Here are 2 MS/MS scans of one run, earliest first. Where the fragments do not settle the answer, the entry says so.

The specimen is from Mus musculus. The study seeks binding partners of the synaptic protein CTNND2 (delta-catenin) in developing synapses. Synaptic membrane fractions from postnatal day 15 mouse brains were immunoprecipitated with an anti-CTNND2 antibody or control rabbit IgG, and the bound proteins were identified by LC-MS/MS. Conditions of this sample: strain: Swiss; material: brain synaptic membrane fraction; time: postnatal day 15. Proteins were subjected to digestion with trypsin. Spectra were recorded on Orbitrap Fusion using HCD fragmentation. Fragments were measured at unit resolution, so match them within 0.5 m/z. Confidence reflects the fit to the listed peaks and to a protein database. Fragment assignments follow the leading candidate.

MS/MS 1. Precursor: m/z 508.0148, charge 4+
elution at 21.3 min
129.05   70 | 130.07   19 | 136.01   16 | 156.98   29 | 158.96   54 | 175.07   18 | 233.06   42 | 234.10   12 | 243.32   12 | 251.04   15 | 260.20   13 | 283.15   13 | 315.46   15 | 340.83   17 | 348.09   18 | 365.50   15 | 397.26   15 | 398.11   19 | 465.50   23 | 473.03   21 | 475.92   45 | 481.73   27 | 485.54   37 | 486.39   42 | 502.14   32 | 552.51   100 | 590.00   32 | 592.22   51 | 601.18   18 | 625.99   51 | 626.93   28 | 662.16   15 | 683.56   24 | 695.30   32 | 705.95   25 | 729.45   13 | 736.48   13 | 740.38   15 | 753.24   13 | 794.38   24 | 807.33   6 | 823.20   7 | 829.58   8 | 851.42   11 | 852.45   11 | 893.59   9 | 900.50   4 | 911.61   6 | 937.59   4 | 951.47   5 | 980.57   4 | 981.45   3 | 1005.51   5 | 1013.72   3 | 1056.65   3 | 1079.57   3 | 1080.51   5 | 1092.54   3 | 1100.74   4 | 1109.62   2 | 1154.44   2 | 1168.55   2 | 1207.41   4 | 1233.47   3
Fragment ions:
129.05: y1-H2O
592.22: b6
475.92: b9++
590.00: y13++
695.30: a7
481.73: y11-H2O++
794.38: y9
398.11: y4
340.83: y7++
283.15: b3-H2O
851.42: b8
893.59: y19++ or y10
807.33: b17-H2O++
980.57: y11
1079.57: y12
981.45: y11 isotope
Leading candidate: SRGSFGMQVVSVGGPGKGHGK (90%)
Calculated mass: 2028.0323 Da
Cleavages seen: 7 of 20
Protein match: Constitutive coactivator of PPAR-gamma-like protein 2 (Fam120c, Q8C3F2)
Neutral mass: 2028.030 Da

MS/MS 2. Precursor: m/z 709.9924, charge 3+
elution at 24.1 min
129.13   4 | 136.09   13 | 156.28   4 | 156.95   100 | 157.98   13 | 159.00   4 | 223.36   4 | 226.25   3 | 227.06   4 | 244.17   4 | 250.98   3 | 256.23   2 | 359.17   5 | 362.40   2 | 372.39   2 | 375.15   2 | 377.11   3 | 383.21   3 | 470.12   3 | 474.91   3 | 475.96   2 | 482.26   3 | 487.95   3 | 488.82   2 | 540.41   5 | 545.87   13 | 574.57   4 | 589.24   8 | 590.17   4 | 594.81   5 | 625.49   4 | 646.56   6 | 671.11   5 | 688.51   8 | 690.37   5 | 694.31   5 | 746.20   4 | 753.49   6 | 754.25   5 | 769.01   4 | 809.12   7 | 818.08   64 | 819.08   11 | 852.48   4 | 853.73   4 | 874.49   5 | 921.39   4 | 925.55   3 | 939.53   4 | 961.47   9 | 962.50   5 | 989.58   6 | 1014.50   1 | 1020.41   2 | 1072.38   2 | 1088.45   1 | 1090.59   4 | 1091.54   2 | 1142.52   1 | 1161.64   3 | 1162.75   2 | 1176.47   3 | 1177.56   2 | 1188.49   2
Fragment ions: no assignments
Leading candidate: no peptide assigned
Neutral mass: 2126.955 Da